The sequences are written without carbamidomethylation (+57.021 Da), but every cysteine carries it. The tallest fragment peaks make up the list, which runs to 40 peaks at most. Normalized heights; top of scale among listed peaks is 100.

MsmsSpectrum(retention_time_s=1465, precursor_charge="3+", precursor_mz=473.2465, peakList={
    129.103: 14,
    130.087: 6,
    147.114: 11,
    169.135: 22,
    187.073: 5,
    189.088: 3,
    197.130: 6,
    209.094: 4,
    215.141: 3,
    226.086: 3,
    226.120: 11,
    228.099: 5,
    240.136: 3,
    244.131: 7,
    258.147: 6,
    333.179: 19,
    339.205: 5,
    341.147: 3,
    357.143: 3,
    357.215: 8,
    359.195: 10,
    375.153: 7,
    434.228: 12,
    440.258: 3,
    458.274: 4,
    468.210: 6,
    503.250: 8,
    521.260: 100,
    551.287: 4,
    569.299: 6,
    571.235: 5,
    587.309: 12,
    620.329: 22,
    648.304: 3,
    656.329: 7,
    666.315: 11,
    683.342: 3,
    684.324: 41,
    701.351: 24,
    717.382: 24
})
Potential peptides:
* DKITENPVSTGEK [99%]
Molecular formula: C59H100N16O24
Precursor error: +5.7 ppm
Matched intensity: 88%
Bond coverage: 9 of 12
Precursor neutral mass: 1416.718 Da
Stretches of unproven order: D1-K2, T4-E5, G11-E12
Fragment assignments: y1-H2O = 129.103 | y1-NH3 = 130.087 | y1 = 147.114 | int PV-CO = 169.135 | int GE = 187.073 | int ST = 189.088 | int PV = 197.130 | int IT = 215.141 | b2-H2O = 226.120 | b2 = 244.131 | y2-H2O = 258.147 | y3 = 333.179 | b3-H2O = 339.205 | int ENP = 341.147 | b3 = 357.215 | y7++ = 359.195 | int STGE = 375.153 | y4 = 434.228 | b4-H2O = 440.258 | y5-H2O = 503.250 | y5 = 521.260 | b5-H2O = 569.299 | b5 = 587.309 | y6 = 620.329 | b6-H2O = 683.342 | b6-NH3 = 684.324 | b6 = 701.351 | y7 = 717.382

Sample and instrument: Sample organism: Homo sapiens. The protein sample was treated with trypsin for digestion. Fragmentation | HCD.